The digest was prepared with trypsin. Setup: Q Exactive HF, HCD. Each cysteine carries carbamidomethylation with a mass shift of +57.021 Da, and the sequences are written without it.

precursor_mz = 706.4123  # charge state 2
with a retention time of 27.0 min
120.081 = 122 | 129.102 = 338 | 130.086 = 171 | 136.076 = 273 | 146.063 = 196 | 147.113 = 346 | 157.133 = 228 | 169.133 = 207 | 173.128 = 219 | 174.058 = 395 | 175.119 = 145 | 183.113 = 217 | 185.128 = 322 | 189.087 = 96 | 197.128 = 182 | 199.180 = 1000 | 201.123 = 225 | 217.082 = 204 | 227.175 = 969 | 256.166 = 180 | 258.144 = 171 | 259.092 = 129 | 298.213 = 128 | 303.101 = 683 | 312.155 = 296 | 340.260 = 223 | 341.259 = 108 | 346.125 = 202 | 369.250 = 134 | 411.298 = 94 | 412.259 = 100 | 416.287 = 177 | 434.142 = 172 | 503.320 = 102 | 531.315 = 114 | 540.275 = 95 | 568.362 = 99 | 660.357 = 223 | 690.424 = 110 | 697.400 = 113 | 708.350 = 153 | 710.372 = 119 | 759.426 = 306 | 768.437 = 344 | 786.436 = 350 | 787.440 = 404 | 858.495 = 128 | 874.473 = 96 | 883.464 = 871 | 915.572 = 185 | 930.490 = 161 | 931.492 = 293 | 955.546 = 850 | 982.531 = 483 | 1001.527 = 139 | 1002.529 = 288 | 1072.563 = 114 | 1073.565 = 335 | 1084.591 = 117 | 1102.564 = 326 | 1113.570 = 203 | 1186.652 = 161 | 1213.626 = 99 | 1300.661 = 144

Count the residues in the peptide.
15 amino acid residues.

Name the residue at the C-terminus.
K, lysine.

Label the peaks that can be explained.
129.102 [y1-H2O] | 130.086 [y1-NH3] | 147.113 [y1] | 199.180 [a2] | 227.175 [b2] | 256.166 [IAA internal] | 298.213 [IIA internal] | 340.260 [b3] | 369.250 [IIAA internal] | 411.298 [b4] | 503.320 [y5] | 697.400 [precursor-H2O 2+] | 786.436 [y8] | 930.490 [y10] | 1001.527 [y11] | 1072.563 [y12]

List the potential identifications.
LIIAAGSPGEGVVTK (prob. 99%)

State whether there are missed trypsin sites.
None were missed.